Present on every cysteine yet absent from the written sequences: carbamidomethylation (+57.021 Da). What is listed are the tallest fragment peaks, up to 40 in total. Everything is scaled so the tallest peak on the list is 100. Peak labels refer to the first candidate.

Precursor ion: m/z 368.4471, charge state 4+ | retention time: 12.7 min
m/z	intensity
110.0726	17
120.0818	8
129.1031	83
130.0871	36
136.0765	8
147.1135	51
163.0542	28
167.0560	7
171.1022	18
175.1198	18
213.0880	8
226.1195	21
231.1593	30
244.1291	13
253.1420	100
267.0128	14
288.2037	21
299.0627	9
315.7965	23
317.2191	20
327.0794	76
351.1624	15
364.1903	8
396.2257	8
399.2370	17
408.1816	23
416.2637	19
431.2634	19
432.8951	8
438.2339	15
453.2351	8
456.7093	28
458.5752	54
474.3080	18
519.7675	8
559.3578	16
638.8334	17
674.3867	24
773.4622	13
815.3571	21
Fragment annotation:
147.1135 → y1 +K
317.2191 → y3 +GL
431.2634 → y4 +N
559.3578 → y5 +K
674.3867 → y6 +D
773.4622 → y7 +V
638.8334 → y11++
458.5752 → y12+++ +P
438.2339 → b4
456.7093 → b8++
129.1031 → y1-H2O
130.0871 → y1-NH3
364.1903 → p-NH3++++
Ranked matches:
- PPDKMEVDKNGLK (firm)
Modifications: none; Chemical formula: C63H107N17O21S; Calculated monoisotopic mass: 1469.7548 Da; Matched intensity: 40%; Bonds covered: 9 of 12; Source protein: Receptor tyrosine-protein kinase erbB-3 (ERBB3, P21860); Residues: 306-318; Organism: Homo sapiens; Neutral mass: 1469.759 Da

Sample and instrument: This sample is of Homo sapiens origin. The fragmentation method was HCD.